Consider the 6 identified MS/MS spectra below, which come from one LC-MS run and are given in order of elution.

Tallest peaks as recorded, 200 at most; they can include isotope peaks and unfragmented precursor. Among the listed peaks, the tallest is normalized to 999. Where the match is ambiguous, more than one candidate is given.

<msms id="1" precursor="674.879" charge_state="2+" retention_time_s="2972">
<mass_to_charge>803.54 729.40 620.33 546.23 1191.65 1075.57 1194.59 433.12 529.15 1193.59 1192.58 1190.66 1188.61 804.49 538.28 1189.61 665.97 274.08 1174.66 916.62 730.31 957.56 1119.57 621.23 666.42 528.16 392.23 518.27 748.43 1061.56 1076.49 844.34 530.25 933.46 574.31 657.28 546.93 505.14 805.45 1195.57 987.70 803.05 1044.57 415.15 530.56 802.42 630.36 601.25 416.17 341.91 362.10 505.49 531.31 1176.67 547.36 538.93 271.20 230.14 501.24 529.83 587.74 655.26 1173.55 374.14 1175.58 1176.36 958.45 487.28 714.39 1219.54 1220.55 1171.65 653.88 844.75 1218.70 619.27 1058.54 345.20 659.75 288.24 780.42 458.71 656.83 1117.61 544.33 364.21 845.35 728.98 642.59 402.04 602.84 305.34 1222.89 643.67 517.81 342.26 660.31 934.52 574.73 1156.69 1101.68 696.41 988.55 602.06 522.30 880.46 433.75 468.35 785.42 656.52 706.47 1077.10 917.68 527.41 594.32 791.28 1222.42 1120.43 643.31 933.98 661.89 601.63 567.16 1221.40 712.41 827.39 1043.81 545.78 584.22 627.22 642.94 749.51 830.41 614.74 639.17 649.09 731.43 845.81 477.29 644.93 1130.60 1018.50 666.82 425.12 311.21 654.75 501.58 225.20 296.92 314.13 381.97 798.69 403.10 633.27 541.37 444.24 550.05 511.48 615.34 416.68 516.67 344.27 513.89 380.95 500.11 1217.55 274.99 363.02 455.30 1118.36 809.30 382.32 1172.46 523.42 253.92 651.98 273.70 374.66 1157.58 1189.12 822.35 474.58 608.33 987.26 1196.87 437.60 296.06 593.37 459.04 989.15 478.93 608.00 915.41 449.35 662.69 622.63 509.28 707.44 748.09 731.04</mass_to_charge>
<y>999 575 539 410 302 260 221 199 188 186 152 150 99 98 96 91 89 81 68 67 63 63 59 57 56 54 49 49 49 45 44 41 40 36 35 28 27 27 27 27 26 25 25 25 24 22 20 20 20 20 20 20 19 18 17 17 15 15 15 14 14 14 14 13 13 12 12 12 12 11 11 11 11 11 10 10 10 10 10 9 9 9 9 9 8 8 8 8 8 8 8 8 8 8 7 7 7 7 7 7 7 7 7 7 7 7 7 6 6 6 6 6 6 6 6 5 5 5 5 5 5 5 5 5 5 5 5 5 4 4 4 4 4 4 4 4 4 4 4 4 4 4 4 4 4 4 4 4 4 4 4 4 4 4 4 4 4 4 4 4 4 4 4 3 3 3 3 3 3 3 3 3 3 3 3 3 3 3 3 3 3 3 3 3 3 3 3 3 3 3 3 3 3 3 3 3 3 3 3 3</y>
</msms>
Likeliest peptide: [TMTpro]-SLDGAGQQLR, probability 0.99
Cleavages seen: 7 of 9; Order not fixed by the main ion series: G4-A5, G6-Q7
Matched peaks: 392.23 b1; 505.14 b2; 601.25 y5; 620.33 b3; 621.23 b3 isotope; 665.97 prec-H2O++; 729.40 y7; 748.43 b5; 749.51 b5 isotope; 844.34 y8; 916.62 b7-NH3; 917.68 b7-NH3 isotope; 933.46 b7; 957.56 y9; 958.45 y9 isotope; 1044.57 b8-NH3; 1061.56 b8; 1174.66 b9; 1175.58 b9 isotope

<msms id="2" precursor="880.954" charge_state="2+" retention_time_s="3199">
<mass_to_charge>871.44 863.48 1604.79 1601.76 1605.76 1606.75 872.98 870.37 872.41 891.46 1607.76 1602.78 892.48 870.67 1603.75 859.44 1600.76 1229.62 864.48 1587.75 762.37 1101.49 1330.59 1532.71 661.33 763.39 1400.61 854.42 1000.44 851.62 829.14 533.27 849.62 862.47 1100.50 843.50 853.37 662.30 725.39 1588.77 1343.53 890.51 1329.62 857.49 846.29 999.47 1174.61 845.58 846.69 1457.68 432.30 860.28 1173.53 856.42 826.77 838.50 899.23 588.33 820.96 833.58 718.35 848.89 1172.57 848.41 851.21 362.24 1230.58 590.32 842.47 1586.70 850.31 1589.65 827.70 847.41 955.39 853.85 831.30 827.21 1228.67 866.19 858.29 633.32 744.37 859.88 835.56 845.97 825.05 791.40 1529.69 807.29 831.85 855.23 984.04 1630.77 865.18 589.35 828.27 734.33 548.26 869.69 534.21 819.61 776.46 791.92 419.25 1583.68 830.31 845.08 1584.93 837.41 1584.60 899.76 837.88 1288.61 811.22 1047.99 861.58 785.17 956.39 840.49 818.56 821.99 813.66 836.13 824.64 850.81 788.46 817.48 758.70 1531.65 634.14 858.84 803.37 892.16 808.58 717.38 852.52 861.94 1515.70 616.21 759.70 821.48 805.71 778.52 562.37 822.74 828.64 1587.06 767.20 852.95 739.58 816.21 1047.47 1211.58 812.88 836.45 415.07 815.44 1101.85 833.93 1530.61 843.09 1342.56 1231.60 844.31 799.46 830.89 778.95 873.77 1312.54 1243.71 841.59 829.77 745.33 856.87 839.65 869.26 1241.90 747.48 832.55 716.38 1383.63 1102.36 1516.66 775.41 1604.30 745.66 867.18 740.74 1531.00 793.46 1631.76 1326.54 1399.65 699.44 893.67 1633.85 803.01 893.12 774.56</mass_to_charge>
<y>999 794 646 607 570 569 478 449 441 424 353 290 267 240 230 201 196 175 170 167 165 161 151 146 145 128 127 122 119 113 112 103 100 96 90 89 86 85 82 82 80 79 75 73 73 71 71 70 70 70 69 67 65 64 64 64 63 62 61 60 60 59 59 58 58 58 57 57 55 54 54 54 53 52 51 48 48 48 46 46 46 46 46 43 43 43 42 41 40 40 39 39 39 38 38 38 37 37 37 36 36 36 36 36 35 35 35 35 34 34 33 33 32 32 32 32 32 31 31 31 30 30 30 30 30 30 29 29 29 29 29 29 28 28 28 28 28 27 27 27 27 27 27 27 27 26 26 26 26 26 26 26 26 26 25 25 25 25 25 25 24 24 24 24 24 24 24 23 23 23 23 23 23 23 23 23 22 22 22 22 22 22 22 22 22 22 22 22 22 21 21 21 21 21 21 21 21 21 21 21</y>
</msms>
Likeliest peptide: [TMTpro]-GGNGATEPGQGVWAR, probability 0.99
Cleavages seen: 12 of 14; Order not fixed by the main ion series: P8-G9, G11-V12
Matched peaks: 362.24 b1; 419.25 b2; 432.30 y3; 533.27 b3; 534.21 b3 isotope; 588.33 y5; 590.32 b4; 633.32 a5; 661.33 b5; 716.38 y6; 744.37 b6-H2O; 762.37 b6; 853.37 y8-NH3; 863.48 a7; 870.37 y8; 891.46 b7; 999.47 y9; 1100.50 y10; 1173.53 b10; 1211.58 y12-NH3; 1228.67 y12; 1329.62 b12; 1399.65 y14; 1515.70 b13; 1516.66 b13 isotope; 1586.70 b14

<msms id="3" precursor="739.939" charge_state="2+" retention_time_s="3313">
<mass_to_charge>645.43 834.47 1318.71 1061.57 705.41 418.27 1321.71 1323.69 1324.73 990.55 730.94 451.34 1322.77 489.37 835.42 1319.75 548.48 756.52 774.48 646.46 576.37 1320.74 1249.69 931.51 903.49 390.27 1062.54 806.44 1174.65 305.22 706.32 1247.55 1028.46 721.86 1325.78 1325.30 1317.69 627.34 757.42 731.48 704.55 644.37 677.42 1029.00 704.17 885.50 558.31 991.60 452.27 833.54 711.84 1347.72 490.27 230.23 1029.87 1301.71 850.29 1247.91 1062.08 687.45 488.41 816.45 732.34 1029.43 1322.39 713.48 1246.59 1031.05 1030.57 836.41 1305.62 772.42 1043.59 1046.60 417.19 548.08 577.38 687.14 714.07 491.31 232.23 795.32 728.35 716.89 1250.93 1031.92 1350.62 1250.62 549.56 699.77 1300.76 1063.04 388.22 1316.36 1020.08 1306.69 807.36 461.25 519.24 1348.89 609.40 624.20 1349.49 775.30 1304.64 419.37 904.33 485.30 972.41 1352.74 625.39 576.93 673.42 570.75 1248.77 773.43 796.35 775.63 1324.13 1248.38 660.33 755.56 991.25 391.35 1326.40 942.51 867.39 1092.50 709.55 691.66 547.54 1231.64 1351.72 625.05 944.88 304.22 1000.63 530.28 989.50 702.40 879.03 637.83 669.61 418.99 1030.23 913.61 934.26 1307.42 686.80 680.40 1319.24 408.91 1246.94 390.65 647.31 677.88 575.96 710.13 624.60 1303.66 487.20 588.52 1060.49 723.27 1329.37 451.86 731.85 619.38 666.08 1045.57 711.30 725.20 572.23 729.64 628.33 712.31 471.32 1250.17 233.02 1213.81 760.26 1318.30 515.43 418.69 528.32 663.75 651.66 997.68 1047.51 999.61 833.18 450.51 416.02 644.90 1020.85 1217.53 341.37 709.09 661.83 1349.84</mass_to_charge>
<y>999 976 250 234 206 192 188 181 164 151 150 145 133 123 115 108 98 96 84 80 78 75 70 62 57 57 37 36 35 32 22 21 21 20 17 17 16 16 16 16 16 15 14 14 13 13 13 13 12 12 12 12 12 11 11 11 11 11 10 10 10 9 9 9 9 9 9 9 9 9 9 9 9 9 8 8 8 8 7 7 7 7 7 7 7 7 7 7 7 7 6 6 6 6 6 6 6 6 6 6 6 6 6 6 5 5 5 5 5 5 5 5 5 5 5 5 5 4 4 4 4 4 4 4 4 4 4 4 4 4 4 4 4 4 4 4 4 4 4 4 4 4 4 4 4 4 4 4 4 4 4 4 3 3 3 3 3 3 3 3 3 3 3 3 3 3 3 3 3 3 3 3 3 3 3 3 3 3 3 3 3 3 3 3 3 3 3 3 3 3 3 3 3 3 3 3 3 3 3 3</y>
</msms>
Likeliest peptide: [TMTpro]-LASEEPPK[TMTpro], probability 0.99
Cleavages seen: 7 of 7; Order not fixed by the main ion series: none
Matched peaks: 390.27 a1; 418.27 b1; 451.34 y1; 489.37 b2; 490.27 b2 isotope; 548.48 y2 or a3; 576.37 b3; 645.43 y3; 646.46 y3 isotope; 705.41 b4; 706.32 b4 isotope; 730.94 prec-H2O++; 756.52 y4-H2O; 757.42 y4-H2O isotope; 774.48 y4; 775.30 y4 isotope; 806.44 a5; 834.47 b5; 835.42 b5 isotope; 931.51 b6; 990.55 y6; 1028.46 b7; 1061.57 y7

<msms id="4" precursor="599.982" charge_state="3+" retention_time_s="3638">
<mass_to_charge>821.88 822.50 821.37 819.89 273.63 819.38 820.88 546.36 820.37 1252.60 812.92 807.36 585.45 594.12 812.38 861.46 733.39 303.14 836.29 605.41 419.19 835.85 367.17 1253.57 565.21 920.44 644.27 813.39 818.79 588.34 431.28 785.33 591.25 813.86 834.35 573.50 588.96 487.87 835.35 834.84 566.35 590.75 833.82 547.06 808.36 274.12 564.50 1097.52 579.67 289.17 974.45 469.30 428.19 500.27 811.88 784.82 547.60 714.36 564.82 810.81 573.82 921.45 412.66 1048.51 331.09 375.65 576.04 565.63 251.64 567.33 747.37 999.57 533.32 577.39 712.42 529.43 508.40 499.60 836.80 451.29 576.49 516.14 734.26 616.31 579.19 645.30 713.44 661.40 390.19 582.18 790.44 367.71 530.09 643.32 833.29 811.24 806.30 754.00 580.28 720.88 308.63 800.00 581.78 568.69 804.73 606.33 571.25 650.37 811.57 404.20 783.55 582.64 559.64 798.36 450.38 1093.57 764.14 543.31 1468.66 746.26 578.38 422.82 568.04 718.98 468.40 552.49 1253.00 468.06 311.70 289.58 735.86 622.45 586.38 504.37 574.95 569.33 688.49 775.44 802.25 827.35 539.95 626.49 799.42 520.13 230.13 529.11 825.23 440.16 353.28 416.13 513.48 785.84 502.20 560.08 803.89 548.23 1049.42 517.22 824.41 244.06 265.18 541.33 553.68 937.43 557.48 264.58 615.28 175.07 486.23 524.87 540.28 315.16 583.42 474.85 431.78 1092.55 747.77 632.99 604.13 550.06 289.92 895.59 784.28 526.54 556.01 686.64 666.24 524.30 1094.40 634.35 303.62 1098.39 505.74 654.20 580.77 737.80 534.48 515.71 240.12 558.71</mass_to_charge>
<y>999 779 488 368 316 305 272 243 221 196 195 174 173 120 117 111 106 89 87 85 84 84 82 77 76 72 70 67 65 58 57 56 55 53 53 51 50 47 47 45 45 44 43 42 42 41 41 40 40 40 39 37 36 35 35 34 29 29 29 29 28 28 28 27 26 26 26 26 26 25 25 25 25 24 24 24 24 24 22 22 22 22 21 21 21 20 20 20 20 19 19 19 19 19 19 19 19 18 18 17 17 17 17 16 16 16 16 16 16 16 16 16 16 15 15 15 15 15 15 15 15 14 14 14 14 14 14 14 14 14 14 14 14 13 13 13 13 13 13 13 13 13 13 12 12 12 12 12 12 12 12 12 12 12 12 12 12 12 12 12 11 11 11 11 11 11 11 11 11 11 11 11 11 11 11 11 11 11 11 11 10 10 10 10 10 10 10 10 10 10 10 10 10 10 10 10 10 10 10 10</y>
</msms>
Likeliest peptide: [TMTpro]-GGWQQLYDTNRR, probability 0.99
Cleavages seen: 7 of 11; Order not fixed by the main ion series: G1-G2, Y7-D8, T9-R11
Matched peaks: 273.63 y4++; 303.14 b3++; 367.17 b4++; 412.66 y6++; 419.19 b2; 428.19 y3-NH3; 469.30 y7++; 487.87 b6++; 533.32 y8++; 546.36 y4; 577.39 a3; 594.12 prec-H2O+++; 605.41 b3; 606.33 b3 isotope; 644.27 y5-NH3; 645.30 y5-NH3 isotope; 733.39 b4; 734.26 b4 isotope; 807.36 y6-NH3; 808.36 y6-NH3 isotope; 812.38 b11++; 861.46 b5; 920.44 y7-NH3; 921.45 y7-NH3 isotope; 974.45 b6; 1048.51 y8-NH3; 1049.42 y8-NH3 isotope; 1252.60 b8

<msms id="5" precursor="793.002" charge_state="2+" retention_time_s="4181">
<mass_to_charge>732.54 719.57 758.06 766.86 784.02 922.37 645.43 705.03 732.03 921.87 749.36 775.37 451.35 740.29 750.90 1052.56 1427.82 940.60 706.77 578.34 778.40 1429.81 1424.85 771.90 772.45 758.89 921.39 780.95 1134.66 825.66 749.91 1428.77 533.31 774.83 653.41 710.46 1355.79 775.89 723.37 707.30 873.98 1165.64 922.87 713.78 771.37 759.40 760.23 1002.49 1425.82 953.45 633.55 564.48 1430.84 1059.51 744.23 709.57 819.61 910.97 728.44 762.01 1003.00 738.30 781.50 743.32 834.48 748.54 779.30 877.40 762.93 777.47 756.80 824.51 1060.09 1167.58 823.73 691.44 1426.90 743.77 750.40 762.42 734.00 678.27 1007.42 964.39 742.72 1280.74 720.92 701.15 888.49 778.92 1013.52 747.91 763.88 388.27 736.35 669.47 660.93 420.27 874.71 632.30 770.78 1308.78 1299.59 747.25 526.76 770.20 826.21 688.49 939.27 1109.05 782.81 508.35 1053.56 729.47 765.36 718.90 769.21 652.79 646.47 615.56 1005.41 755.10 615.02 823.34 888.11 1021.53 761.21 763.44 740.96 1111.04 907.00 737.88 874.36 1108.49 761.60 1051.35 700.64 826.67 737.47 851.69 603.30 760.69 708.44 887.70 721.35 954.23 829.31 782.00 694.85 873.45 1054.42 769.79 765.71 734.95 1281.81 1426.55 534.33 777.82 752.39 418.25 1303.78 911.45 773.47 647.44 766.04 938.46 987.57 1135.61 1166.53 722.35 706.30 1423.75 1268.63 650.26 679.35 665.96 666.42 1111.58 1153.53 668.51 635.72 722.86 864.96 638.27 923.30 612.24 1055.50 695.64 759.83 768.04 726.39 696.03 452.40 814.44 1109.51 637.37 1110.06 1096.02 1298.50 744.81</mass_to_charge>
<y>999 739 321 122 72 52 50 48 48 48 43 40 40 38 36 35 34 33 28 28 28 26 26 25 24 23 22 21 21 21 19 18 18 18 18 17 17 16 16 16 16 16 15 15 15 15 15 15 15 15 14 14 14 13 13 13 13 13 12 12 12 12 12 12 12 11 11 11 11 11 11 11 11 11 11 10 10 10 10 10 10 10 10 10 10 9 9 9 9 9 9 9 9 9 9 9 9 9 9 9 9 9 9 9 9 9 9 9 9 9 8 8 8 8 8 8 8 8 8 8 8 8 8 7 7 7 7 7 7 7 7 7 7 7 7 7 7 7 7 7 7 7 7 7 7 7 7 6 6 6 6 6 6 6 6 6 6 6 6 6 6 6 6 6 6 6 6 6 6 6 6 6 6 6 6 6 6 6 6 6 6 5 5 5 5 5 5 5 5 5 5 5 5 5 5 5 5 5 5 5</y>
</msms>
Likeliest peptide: [TMTpro]-IGGITQFLK[TMTpro], probability 0.90
Cleavages seen: 2 of 8; Order not fixed by the main ion series: I1-I4, T5-L8
Matched peaks: 451.35 y1; 452.40 y1 isotope; 645.43 b4; 646.47 b4 isotope; 784.02 prec-H2O++; 940.60 y5; 1134.66 b8; 1135.61 b8 isotope

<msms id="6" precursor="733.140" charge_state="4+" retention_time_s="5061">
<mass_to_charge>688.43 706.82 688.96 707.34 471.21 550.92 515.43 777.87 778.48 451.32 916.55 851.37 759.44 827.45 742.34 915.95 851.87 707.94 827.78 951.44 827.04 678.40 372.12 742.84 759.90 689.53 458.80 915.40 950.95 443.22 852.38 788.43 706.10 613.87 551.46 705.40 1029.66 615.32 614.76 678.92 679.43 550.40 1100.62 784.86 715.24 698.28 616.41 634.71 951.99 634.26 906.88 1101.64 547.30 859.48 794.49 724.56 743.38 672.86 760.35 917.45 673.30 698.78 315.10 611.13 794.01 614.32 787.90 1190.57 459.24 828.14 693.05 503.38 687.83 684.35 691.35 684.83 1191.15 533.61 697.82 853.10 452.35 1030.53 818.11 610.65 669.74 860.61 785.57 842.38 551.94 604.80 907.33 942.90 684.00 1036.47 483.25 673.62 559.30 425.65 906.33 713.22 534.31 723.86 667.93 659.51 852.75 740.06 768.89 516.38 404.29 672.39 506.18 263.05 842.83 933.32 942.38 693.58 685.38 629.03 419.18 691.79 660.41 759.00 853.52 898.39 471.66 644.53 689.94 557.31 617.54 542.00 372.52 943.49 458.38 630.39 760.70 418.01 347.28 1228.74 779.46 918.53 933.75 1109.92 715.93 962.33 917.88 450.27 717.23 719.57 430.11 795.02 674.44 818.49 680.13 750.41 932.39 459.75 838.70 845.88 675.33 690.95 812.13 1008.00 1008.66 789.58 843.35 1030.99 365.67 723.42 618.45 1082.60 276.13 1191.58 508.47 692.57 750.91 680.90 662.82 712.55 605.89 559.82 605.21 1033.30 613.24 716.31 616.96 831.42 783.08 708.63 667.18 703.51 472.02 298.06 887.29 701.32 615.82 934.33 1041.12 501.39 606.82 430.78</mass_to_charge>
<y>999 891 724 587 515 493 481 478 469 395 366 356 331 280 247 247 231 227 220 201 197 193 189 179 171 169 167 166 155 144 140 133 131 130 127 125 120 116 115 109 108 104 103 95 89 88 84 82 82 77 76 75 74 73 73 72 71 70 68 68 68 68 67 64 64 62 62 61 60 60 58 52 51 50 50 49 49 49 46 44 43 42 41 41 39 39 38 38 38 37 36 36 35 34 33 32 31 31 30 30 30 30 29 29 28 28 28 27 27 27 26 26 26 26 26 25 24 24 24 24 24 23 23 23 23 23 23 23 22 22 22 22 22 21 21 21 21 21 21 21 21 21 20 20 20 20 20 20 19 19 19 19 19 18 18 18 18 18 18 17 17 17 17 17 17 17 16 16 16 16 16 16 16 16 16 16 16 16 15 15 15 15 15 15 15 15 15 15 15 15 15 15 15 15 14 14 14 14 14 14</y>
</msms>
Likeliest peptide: [TMTpro]-VVLGGEGLAQFAAGEC[Carbamidomethyl]TDHYVK[TMTpro], probability 0.99
Cleavages seen: 14 of 21; Order not fixed by the main ion series: L3-E6, C16-Y20
Matched peaks: 404.29 b1; 451.32 y1; 452.35 y1 isotope; 503.38 b2; 515.43 b8++; 550.40 y2; 613.87 y7++; 634.71 y14+++; 678.40 y8++; 688.43 b11++; 706.82 y9++; 742.34 y10++; 759.44 b13++; 777.87 y11++; 788.43 b14++; 851.37 y12++; 859.48 b6; 860.61 b6 isotope; 915.40 y13++; 916.55 b7; 917.45 b7 isotope; 951.44 y14++; 1029.66 b8; 1030.53 b8 isotope; 1100.62 b9 or y17++; 1228.74 b10

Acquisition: The sample originates from Streptomyces formicae. Recorded for this sample: material: whole-cell biomass; medium: SFM agar; time: 5 days growth. The protein sample was treated with trypsin for digestion. These are CID spectra acquired on Orbitrap Eclipse. MS2 resolution: low (0.5 m/z tolerance).